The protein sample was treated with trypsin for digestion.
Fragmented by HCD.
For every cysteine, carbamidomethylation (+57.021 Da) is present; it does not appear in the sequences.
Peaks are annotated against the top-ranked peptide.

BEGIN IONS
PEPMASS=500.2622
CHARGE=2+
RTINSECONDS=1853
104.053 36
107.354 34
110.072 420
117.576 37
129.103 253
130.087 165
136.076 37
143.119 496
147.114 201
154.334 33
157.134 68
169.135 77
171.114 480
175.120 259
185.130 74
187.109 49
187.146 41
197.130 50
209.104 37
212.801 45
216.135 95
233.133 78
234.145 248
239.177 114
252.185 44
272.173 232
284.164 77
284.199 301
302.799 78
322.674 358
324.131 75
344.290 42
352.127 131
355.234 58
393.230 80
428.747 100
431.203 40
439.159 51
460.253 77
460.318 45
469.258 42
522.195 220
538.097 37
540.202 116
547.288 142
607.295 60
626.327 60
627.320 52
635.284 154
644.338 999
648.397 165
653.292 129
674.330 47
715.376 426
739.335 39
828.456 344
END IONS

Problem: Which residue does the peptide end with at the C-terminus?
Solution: That is lysine (K).

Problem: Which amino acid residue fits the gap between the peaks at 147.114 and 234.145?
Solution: A residue mass of 87.032, that of serine (S), matches the observed gap of 87.031.

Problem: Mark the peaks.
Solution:
y1 +K	147.114
y2 +S	234.145
y4 +LL	460.318
y6 +ST	648.397
y7²⁺ +H	393.230
y8²⁺ +A	428.747
b3 +[Formyl]-DAH	352.127
b4 +S	439.159
b5 +T	540.202
b6 +L	653.292
y1-H2O	129.103
y1-NH3	130.087
y2-H2O	216.135
b5-H2O	522.195
b6-H2O	635.284
a3	324.131
imm. H	110.072

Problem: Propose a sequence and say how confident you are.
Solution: [Formyl]-DAHSTLLSK 85%

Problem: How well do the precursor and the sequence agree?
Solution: The calculated m/z is 500.2589, so the error is +6.6 ppm.